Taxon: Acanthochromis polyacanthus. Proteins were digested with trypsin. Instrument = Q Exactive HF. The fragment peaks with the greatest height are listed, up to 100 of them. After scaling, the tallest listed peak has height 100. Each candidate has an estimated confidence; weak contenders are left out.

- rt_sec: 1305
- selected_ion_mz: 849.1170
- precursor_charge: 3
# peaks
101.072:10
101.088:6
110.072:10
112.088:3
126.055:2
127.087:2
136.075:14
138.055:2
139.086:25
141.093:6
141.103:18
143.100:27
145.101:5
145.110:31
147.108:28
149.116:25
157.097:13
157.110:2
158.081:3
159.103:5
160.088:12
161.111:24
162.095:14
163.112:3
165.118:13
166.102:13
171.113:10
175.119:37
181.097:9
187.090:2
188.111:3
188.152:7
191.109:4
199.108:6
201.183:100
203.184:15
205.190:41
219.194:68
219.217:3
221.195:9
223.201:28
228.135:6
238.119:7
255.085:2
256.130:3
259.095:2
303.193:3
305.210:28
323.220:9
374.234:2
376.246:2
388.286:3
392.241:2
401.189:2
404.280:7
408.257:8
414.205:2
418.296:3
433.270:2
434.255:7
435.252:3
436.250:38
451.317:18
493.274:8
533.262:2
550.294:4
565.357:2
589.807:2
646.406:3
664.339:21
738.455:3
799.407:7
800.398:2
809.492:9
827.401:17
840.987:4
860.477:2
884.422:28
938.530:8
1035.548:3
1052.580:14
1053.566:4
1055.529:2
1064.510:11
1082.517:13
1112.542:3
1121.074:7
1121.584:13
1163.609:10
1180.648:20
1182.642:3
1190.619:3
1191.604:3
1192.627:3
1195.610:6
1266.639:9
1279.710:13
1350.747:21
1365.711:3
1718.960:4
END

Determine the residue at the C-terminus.
Arginine (R)

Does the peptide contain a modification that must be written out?
Yes, it carries an iTRAQ 8-plex tag on the N-terminus and an iTRAQ 8-plex tag on K17.

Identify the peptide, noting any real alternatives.
[iTRAQ8plex]-MGGNYGPTIAVQNEAMK[iTRAQ8plex]R
Certainty: confident, 99%

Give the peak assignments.
b1 436.25, y1 175.12, cleaved tag 305.21, b6 884.42, y9 1350.75, b4 664.34, y7 1180.65, b5 827.40, y6 1052.58, immonium Y 136.08, y8 1279.71, b8 1082.52, b8-H2O 1064.51, immonium Q 101.07, y7-NH3 1163.61, b10 1266.64, y4 809.49, y5 938.53, a1 408.26, b2 493.27, a5 799.41, internal GPT-H2O 238.12, b9 1195.61, b3 550.29, y13 1718.96, y6-NH3 1035.55, immonium R-NH3 112.09, b11 1365.71, internal GPT 256.13, y3 738.46, y1-H2O 157.11